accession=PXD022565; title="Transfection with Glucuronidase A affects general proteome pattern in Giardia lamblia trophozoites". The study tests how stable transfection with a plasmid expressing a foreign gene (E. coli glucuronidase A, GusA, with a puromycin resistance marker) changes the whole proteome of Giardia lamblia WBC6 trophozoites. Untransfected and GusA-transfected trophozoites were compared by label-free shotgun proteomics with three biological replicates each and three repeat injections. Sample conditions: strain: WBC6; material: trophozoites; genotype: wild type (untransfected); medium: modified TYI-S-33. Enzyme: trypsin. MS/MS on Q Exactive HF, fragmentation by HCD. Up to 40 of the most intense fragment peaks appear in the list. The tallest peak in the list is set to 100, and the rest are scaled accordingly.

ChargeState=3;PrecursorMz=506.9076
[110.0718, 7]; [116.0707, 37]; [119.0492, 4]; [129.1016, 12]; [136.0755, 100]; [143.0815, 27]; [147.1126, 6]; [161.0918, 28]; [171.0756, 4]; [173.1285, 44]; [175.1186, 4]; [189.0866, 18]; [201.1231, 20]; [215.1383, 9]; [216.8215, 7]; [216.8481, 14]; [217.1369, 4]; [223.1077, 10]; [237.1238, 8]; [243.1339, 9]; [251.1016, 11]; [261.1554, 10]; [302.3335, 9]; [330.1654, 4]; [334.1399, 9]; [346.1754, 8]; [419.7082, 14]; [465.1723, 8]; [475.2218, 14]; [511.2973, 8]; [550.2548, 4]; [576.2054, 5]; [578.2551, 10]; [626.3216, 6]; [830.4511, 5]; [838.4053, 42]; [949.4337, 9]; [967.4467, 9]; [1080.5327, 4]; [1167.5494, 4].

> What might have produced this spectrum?
* STYSIEPDDHINK (very strong)

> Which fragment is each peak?
y1	147.1126
y2	261.1554
y4	511.2973
y5	626.3216
y7	838.4053
y7^2+	419.7082
y8	967.4467
y9	1080.5327
b2	189.0866
y1-H2O	129.1016
y8-H2O	949.4337
y8-H2O^2+	475.2218
b2-H2O	171.0756
b3-H2O	334.1399
a2	161.0918
int. SI-CO	173.1285
int. SI	201.1231
int. IE-CO	215.1383
int. YS-CO	223.1077
int. IE	243.1339
int. YS	251.1016
int. SIE	330.1654
int. PDDH	465.1723
int. PDDHI	578.2551
immonium H	110.0718
immonium Y	136.0755

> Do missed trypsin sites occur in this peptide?
None present.

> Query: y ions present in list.
y1, y2, y4, y5, y7, y8 and y9.